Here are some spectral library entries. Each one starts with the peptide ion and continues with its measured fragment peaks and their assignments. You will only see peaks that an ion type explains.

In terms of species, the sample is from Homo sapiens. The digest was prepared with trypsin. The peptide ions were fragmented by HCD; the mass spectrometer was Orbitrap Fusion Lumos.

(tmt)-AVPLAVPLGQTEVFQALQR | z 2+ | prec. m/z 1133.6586
- mz 120.081 intensity 1 "imm F"
- mz 175.118 intensity 8 "y1+"
- mz 183.149 intensity 6 "internal PL-CO"
- mz 211.144 intensity 6 "internal PL"
- mz 230.170 intensity 21 "whole tag"
- mz 273.212 intensity 13 "a1+"
- mz 282.181 intensity 15 "internal PLA"
- mz 286.151 intensity 2 "y2-NH3+"
- mz 301.207 intensity 73 "b1+"
- mz 372.281 intensity 30 "a2+"
- mz 381.250 intensity 9 "internal VPLA"
- mz 396.222 intensity 2 "internal PLGQ"
- mz 400.276 intensity 100 "b2+"
- mz 416.268 intensity 2 "y3+"
- mz 487.302 intensity 5 "y4+"
- mz 497.328 intensity 4 "b3+"
- mz 582.418 intensity 5 "a4+"
- mz 610.414 intensity 17 "b4+"
- mz 626.314 intensity 3 "internal PLGQTE"
- mz 653.457 intensity 5 "a5+"
- mz 681.452 intensity 46 "b5+"
- mz 743.909 intensity 2 "y13++"
- mz 744.411 intensity 4 "y13++ M+1"
- mz 752.527 intensity 6 "a6+"
- mz 762.422 intensity 4 "y6+"
- mz 780.521 intensity 30 "b6+"
- mz 861.494 intensity 5 "y7+"
- mz 1091.592 intensity 3 "y9+"
- mz 1276.673 intensity 7 "y11+"
- mz 1277.678 intensity 7 "y11+ M+1"
- mz 1389.750 intensity 2 "y12+"
- mz 1469.789 intensity 3 "y13-NH3+"
- mz 1486.806 intensity 46 "y13+"
- mz 1487.808 intensity 63 "y13+ M+1"
- mz 1585.871 intensity 6 "y14+"
- mz 1586.870 intensity 8 "y14+ M+1"
- mz 1656.910 intensity 3 "y15+"
- mz 1657.918 intensity 5 "y15+ M+1"
- mz 1867.068 intensity 4 "y17+"
Chance of being right: 99%

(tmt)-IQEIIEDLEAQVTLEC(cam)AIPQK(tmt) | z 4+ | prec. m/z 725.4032
- mz 215.139 intensity 7 "internal TL"
- mz 230.169 intensity 11 "whole tag"
- mz 243.134 intensity 11 "internal EI"
- mz 301.197 intensity 26 "y3++"
- mz 358.161 intensity 10 "internal IED"
- mz 361.115 intensity 6 "internal EC(cam)A"
- mz 376.276 intensity 35 "y1+"
- mz 504.336 intensity 19 "y2+"
- mz 600.359 intensity 33 "b3+"
- mz 601.386 intensity 100 "y3+"
- mz 713.439 intensity 43 "b4+"
- mz 826.522 intensity 25 "b5+"
- mz 955.565 intensity 12 "b6+"
- mz 1070.590 intensity 45 "b7+"
- mz 1183.681 intensity 7 "b8+"
- mz 1312.730 intensity 12 "b9+"
- mz 1383.769 intensity 9 "b10+"
Chance of being right: 99%